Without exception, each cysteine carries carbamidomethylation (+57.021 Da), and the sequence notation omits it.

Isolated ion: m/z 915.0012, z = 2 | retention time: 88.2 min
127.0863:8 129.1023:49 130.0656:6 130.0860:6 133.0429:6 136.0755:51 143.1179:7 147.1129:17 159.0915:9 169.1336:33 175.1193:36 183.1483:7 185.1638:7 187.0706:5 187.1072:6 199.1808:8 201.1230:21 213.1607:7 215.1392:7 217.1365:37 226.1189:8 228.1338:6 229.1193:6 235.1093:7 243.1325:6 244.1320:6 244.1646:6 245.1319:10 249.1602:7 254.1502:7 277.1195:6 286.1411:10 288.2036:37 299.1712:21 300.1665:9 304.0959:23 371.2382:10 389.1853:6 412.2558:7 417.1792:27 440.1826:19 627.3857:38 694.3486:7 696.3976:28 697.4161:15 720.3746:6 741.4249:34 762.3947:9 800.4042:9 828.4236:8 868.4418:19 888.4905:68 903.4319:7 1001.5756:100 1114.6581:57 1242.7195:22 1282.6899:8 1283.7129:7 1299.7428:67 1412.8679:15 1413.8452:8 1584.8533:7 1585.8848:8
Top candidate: LMGDLGQILFNPIELR
Match confidence: 0.99
Formula: C83H137N21O23S | Intensity explained: 58% | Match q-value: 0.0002 | Observed mass: 1827.988 Da
Ions assigned:
1001.58,y8
888.49,y7
1299.74,y11
1114.66,y9
627.39,y5
217.14,a2
288.20,y2
175.12,y1
741.42,y6
417.18,b4
304.10,int. MGD
1242.72,y10
201.12,int. DL-CO
299.17,int. LGQ
245.13,b2
286.14,int. GDL
828.42,b8
215.14,int. IE-CO
1584.85,y14
412.26,int. LGQI
229.12,int. DL
389.19,a4
243.13,int. IE

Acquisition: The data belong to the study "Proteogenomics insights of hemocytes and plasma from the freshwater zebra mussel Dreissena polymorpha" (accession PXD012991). Organism of origin: Dreissena polymorpha. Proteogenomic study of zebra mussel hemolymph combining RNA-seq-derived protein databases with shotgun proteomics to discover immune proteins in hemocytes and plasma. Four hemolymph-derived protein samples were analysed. The peptides result from digestion with trypsin. Acquired on Q Exactive.